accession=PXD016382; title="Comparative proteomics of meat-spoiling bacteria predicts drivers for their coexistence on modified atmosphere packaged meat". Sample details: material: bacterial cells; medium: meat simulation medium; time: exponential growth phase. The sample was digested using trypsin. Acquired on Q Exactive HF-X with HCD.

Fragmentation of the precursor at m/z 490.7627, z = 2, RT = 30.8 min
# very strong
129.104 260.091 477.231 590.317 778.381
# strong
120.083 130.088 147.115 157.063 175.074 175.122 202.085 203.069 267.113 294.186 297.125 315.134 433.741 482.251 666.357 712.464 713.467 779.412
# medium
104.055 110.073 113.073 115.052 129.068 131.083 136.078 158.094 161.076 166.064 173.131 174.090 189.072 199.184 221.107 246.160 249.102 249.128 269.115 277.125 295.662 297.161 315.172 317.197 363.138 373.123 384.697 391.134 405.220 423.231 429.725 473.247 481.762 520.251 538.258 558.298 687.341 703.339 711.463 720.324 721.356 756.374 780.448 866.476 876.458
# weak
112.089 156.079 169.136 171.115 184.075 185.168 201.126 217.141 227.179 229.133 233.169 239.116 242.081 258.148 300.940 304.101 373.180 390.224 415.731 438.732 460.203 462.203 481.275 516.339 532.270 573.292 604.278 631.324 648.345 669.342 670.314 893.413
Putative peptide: NSIKDEFK (0.99)
Mods: none; Molecular formula: C43H69N11O15; Matched intensity: 28%; Cleavages seen: 7 of 7; Measured neutral mass: 979.511 Da
Ions assigned:
immonium F: 120.083
y1-H2O: 129.104
y1-NH3: 130.088
y1: 147.115
a2: 174.090
b2-H2O: 184.075
b2: 202.085
y2: 294.186
b3-H2O: 297.161
b3: 315.172
internal-KDE: 373.180
y6^2: 390.224
y3-H2O: 405.220
y3: 423.231
y7^2: 433.741
parent-H2O^2: 481.762
parent-NH3^2: 482.251
y4-H2O: 520.251
y4: 538.258
b5: 558.298
y5-H2O: 648.345
y5: 666.357
b6-NH3: 670.314
b6: 687.341
y7: 866.476